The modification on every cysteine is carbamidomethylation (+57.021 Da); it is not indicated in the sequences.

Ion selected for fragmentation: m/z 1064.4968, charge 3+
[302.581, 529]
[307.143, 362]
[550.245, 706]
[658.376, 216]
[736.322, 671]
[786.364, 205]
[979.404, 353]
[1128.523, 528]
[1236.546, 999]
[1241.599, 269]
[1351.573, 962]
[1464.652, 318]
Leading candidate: DPTKQTDIDNLMVQQLDGTVNEWGWCK
Probability: 0.90
Mass error: -0.4 ppm
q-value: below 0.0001
Interpreted peaks:
[302.581, 529] unknown
[307.143, 362] y2
[550.245, 706] y4
[658.376, 216] unknown
[736.322, 671] y5
[786.364, 205] b7
[979.404, 353] y7
[1128.523, 528] b10
[1236.546, 999] y10
[1241.599, 269] b11
[1351.573, 962] y11
[1464.652, 318] y12

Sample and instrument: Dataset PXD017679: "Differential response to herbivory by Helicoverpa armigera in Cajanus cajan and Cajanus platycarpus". The sample was obtained from Cajanus cajan. Conditions of this sample: material: leaf. Proteolysis was carried out with trypsin. MS/MS acquired on Q Exactive HF.